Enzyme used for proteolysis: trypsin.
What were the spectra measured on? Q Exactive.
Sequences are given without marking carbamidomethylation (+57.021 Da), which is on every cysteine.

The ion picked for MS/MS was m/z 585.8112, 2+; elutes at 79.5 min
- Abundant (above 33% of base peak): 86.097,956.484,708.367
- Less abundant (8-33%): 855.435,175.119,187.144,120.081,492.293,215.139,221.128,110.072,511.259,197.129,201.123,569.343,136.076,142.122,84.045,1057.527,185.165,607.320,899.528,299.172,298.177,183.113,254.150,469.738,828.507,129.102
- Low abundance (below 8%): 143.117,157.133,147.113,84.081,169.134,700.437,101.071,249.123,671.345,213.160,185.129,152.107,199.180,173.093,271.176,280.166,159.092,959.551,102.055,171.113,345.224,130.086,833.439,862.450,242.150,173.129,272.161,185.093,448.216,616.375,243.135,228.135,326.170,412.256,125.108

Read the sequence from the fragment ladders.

At charge 2+, a precursor m/z of 585.8112 gives a neutral mass of 1169.608 Da.

The y series goes from the C-terminus, and its starting value is water plus a proton (19.018):
y1 175.119: +156.101 = R
y3 345.224: +170.105 = perhaps A + V, or G + L/I (order unknown)
y4 492.293: +147.069 = F
y5 607.320: +115.027 = D
y6 708.367: +101.047 = T
y7 855.435: +147.068 = F
y8 956.484: +101.049 = T
y9 1057.527: +101.043 = T
From: last y ion; to: whole peptide (MH+); difference: 113.09 = L/I

Partial sequence: LTTFTDF{170.105}R. L is written for L/I.

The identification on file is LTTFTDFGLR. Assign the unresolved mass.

- GL: calculated 170.106, observed 170.105
The peptide's calculated mass is 1169.608 Da.

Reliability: 99%
Annotated peaks:
175.119 → y1
345.224 → y3
492.293 → y4
607.320 → y5
708.367 → y6
855.435 → y7
956.484 → y8
1057.527 → y9
215.139 → b2
271.176 → y2-NH3
469.738 → y8-H2O^2
197.129 → b2-H2O
298.177 → b3-H2O
187.144 → a2
143.117 → internal-GL-CO
171.113 → internal-GL
221.128 → internal-TF-CO
249.123 → internal-TF
86.097 → L/I immonium
120.081 → F immonium